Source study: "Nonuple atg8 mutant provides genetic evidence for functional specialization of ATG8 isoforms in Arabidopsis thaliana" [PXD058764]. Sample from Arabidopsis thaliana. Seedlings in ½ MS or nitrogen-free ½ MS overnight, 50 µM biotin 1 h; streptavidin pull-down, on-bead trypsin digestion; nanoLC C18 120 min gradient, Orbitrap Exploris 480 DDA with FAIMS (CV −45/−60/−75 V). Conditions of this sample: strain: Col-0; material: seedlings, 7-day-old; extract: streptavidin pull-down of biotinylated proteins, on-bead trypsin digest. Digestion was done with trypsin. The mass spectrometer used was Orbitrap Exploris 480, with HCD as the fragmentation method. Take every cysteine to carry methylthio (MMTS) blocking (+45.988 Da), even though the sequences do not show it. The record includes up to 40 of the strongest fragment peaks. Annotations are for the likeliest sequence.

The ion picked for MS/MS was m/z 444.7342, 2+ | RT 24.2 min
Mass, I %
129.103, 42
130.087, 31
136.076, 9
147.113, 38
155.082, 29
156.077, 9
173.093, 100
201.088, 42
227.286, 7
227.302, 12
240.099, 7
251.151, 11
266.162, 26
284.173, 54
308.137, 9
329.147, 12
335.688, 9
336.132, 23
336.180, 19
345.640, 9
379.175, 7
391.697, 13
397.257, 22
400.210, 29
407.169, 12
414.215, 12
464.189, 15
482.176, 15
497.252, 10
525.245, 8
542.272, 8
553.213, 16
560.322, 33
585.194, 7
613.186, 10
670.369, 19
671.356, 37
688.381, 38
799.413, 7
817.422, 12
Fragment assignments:
y1+	147.11
y2+	284.17
y3+	397.26
y4+	560.32
y5+	688.38
y6+	817.42
b2+	201.09
b3+	329.15
y1-H2O+	129.10
y1-NH3+	130.09
y2-H2O+	266.16
y5-NH3+	671.36
y5-NH3++	336.18
y6-H2O+	799.41
y6-H2O++	400.21
a2+	173.09
int LH	251.15
int YLH	414.22
int QYLH	542.27
imm. Y	136.08
What it could be:
* AEQYLHK (0.99)
PTMs: none | Elemental formula: C40H61N11O12 | Explained intensity: 70% | Cleavages seen: 6 of 6 | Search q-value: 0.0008